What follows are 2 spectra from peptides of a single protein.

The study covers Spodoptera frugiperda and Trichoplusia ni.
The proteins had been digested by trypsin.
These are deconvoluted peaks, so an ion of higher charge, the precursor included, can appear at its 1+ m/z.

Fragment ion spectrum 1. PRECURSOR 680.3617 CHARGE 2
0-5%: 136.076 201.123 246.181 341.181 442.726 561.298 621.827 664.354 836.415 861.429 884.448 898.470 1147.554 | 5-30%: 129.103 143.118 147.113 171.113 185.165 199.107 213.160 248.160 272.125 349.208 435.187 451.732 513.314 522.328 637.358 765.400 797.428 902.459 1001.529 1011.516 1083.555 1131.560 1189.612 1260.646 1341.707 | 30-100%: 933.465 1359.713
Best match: VASTVHTTVDTTK (very strong, 99%)
Labelled peaks: y1 = 147.113; y2 = 248.160; y3 = 349.208; y6 = 664.354; y7 = 765.400; y8 = 902.459; y8²⁺ = 451.732; y9 = 1001.529; y11 = 1189.612; y12 = 1260.646; b2 = 171.113; b8 = 797.428; b10 = 1011.516; y1-H2O = 129.103; y8-H2O = 884.448; y8-H2O²⁺ = 442.726; y12-H2O²⁺ = 621.827; b4-H2O = 341.181; a2 = 143.118; precursor = 1359.713

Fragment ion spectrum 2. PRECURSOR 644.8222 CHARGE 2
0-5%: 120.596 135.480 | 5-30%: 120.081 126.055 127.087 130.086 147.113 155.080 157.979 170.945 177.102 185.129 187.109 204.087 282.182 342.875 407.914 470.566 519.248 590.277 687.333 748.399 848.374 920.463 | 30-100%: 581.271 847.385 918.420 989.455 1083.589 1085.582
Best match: VSLAAGEAADAAN(deam)K (strong, 95%)
Labelled peaks: y1 = 147.113; y5 = 519.248; y6 = 590.277; y9 = 847.385; y10 = 918.420; y11 = 989.455; b2 = 187.109; y1-NH3 = 130.086; b3-H2O = 282.182; internal LA = 185.129

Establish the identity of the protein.
Perilipin-4-like isoform X1 (LOC113502218, A0A7E5WFK9, Trichoplusia ni).

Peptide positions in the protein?
VSLAAGEAADAANK (85-98), VASTVHTTVDTTK (491-503).

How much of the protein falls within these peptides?
Covered: 27 of 1115 residues = 2%.